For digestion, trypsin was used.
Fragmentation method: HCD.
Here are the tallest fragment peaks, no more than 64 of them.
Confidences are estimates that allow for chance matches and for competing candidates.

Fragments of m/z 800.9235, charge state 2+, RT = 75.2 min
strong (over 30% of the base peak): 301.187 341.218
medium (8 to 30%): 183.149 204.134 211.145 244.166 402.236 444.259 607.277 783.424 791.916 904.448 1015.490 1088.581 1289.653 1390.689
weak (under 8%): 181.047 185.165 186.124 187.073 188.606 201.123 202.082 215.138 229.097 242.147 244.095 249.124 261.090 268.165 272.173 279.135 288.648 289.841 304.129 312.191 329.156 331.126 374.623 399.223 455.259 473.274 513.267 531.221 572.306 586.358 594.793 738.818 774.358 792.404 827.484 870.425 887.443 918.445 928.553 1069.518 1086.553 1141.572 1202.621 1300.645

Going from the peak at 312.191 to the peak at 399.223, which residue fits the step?
That is a gap of 87.032, so it matches serine (S) (residue mass 87.032).

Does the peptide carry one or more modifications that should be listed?
Yes. To report: carbamidomethylation on C6.

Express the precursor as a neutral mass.
Mass (neutral) 1599.832 Da, computed as (m/z − 1.00728) × 2.

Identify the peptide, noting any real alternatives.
{"PLTSNC[+57.0215]TIQIATPGK": 0.99}

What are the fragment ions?
183.149 a2; 186.124 y2-H2O; 202.082 int SN; 204.134 y2; 211.145 b2; 215.138 int LT; 301.187 y3; 312.191 b3; 399.223 b4; 402.236 y4; 455.259 y5-H2O; 473.274 y5; 513.267 b5; 586.358 y6; 774.358 b7; 791.916 prec-H2O^2; 792.404 prec-NH3^2; 827.484 y8; 887.443 b8; 928.553 y9; 1015.490 b9; 1088.581 y10; 1202.621 y11; 1289.653 y12; 1300.645 b12; 1390.689 y13